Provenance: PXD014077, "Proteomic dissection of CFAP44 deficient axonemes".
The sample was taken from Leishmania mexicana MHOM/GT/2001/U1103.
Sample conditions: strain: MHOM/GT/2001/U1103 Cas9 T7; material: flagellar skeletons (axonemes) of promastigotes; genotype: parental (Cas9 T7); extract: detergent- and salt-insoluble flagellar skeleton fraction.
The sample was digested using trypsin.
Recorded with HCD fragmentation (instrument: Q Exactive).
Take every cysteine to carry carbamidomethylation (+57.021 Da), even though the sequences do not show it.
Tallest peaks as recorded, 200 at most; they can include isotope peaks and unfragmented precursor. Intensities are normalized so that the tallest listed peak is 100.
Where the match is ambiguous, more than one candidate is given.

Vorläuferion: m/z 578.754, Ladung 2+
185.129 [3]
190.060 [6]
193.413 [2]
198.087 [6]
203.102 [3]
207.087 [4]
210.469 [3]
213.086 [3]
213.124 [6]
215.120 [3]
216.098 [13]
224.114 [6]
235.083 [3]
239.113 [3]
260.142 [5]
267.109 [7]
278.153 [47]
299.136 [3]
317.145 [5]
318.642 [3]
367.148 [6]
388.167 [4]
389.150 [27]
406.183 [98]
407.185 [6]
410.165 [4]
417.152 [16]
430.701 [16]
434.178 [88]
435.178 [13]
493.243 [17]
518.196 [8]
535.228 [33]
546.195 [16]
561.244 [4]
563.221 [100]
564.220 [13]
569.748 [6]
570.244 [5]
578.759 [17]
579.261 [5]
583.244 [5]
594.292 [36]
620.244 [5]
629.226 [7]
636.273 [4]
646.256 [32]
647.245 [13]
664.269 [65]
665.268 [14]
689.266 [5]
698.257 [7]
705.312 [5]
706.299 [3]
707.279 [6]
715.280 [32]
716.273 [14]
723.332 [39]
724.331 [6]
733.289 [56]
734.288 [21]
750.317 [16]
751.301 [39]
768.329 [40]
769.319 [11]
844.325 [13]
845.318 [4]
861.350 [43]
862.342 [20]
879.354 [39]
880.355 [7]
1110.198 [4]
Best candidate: [Gln->pyro-Glu]-QANHETSQMK (0.99)
PTMs: cyclisation to pyroglutamate on the N-terminus | Formula: C46H73N15O18S | Calculated monoisotopic mass: 1155.4979 Da | Bonds covered: 6 of 9 | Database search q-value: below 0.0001 | Measured neutral mass: 1155.493 Da | Order not fixed by the main ion series: Q1-N3, M9-K10
Assigned peaks: y2 278.153, y4 493.243, y5 594.292, y6 723.332, y7^2+ 430.701, b4 434.178, b5 563.221, b6 664.269, b7 751.301, b8 879.354, y2-18 260.142, b4-17 417.152, b5-17 546.195, b6-18 646.256, b6-17 647.245, b7-18 733.289, b7-18^2+ 367.148, b8-18 861.350, a4 406.183, a5 535.228, a6 636.273, precursor-18^2+ 569.748, precursor^2+ 578.759, internal SQ-18 198.087, internal SQ 216.098, internal HE-28 239.113, internal HE 267.109, internal TSQ-18 299.136, internal TSQ 317.145, a4 iso1 407.185, b4 iso1 435.178, b5 iso1 564.220, precursor^2+ iso1 579.261, b6 iso1 665.268, y6 iso1 724.331, b7-18 iso1 734.288, b8 iso1 880.355